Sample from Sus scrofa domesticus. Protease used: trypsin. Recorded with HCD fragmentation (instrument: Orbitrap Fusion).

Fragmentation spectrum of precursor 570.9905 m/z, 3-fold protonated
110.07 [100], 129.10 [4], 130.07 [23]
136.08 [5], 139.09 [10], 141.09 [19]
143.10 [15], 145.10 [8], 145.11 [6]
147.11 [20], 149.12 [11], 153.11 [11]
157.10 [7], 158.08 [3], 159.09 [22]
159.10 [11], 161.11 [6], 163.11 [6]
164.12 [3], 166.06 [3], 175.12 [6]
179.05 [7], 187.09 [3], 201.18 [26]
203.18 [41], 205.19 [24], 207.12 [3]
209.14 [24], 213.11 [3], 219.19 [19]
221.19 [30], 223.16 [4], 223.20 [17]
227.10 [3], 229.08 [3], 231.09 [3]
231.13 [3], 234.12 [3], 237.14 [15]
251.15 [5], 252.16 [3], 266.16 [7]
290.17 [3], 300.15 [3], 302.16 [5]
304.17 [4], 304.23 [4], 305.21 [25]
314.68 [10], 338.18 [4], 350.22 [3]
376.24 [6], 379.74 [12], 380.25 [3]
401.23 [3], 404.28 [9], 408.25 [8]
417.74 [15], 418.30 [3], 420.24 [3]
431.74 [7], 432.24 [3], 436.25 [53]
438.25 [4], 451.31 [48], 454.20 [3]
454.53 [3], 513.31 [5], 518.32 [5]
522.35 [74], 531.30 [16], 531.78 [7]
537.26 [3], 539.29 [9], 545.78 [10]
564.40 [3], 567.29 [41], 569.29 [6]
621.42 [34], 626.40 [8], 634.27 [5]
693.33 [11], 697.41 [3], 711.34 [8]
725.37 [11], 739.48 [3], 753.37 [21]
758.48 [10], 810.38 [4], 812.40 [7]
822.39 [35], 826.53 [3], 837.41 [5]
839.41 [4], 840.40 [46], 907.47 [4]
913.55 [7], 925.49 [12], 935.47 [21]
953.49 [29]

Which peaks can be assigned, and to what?
y1 +K(+304.21) = 451.31 | y2 +A = 522.35 | y3 +V = 621.42 | y4 +H = 758.48 | y4²⁺ = 379.74 | b1 +(+304.21)-M = 436.25 | b2 +M = 567.29 | b3 +W = 753.37 | b4 +S = 840.40 | b5 +L = 953.49 | b6²⁺ +H = 545.78 | b4-H2O = 822.39 | b5-H2O = 935.47 | a1 = 408.25 | a2 = 539.29 | a3 = 725.37 | a4 = 812.40 | a5 = 925.49 | HV-CO internal = 209.14 | HV internal = 237.14 | LH internal = 251.15 | SLH internal = 338.18 | LHV internal = 350.22 | imm. H = 110.07 | imm. W = 159.09

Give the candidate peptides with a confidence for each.
(+304.21)-MMWSLHVAK(+304.21) [almost certain]

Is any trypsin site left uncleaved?
The peptide contains none.